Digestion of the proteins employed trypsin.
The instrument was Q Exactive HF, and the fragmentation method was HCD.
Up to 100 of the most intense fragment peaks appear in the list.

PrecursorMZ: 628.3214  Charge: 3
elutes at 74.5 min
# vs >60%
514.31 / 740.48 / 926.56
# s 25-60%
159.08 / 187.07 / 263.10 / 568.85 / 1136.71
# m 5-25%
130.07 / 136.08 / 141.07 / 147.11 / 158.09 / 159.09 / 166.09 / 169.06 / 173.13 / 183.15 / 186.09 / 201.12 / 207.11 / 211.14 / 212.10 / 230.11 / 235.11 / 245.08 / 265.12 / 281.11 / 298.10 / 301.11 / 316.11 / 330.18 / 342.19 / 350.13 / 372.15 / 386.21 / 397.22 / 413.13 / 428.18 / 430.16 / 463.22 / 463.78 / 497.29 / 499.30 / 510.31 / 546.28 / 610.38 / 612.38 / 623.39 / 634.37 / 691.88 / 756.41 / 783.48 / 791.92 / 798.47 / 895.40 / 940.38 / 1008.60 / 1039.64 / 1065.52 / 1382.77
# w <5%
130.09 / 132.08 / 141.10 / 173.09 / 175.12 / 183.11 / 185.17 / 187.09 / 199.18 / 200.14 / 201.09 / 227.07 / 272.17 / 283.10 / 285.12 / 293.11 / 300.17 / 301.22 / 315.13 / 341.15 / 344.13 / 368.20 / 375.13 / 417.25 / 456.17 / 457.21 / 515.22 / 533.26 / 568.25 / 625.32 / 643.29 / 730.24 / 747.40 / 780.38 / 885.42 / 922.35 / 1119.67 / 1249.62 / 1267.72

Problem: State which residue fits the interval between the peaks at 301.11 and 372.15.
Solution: Here the gap is 71.04, a match for alanine (A) with its residue mass of 71.04.

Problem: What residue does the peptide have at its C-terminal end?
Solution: K, lysine.

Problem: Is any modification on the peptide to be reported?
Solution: No reportable modification.

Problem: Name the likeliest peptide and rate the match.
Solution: DANAEDMPLWILPNRK [very strong]

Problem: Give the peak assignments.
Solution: y1 (147.11), y3 (417.25), y4 (514.31), y6 (740.48), y7 (926.56), y7 2+ (463.78), y8 (1039.64), y9 2+ (568.85), y10 (1267.72), y10 2+ (634.37), y11 (1382.77), y11 2+ (691.88), y12 2+ (756.41), y13 2+ (791.92), b2 (187.07), b3 (301.11), b4 (372.15), y1-NH3 (130.09), y4-NH3 (497.29), y9-NH3 (1119.67), y12-H2O 2+ (747.40), b2-H2O (169.06), b3-H2O (283.10), b7-NH3 (730.24), b9-NH3 (940.38), a2 (159.08), internal-AN-CO (158.09), internal-AE-CO (173.09), internal-PL-CO (183.15), internal-AN (186.09), internal-AE (201.09), internal-PL (211.14), internal-PN (212.10), internal-ED-H2O (227.07), internal-ED (245.08), internal-LW-CO (272.17), internal-AED-H2O (298.10), internal-LW (300.17), internal-NAE (315.13), internal-AED (316.11), internal-MPL (342.19), internal-DMP (344.13), internal-PNR (368.20), internal-PLW (397.22), internal-NAED (430.16), internal-DMPL (457.21), internal-PLWI (510.31), internal-PLWIL (623.39), Imm-W (159.09)

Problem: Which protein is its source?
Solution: Dipeptidase (PBR_2039, D8DWK5), residues 258 to 273.

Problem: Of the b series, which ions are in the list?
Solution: b2, b3 and b4.